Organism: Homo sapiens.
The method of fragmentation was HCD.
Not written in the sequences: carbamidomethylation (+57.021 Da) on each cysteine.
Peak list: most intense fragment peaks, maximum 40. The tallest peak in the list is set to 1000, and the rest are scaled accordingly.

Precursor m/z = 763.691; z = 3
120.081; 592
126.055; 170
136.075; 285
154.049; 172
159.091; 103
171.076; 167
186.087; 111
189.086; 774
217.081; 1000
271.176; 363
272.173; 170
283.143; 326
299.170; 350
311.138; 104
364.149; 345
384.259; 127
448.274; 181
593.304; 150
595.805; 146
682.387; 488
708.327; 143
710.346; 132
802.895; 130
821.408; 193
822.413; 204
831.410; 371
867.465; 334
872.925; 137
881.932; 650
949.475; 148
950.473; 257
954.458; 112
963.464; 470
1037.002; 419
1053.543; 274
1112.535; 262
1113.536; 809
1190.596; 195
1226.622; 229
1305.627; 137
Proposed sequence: SEFYTGWLDHWGQPHSTIK
Chance of being right: 99%
PTMs: none
Calculated mass: 2288.0651 Da
Explained intensity: 65%
Organism: Homo sapiens
Stretches of unproven order: S1-E2, W7-L8, G12-Q13, P14-H15, S16-K19
Labelled peaks: 120.081: F immonium, 136.075: Y immonium, 159.091: W immonium, 189.086: a2, 217.081: b2, 283.143: int. FY-CO, 311.138: int. FY, 364.149: b3, 448.274: y4, 595.805: y10++, 682.387: y6, 802.895: y13++, 831.410: y14++, 867.465: y8, 872.925: y15-H2O++, 881.932: y15++, 954.458: y16-H2O++, 963.464: y16++, 1037.002: y17++, 1053.543: y9, 1190.596: y10, 1305.627: y11
Likely interfering peptide: AGGLIYQLDSYAPR/2 at m/z 762.39, with 186.087: b3, 299.170: b4, 593.304: y5, 708.327: y6, 821.408: y7, 949.475: y8, 1112.535: y9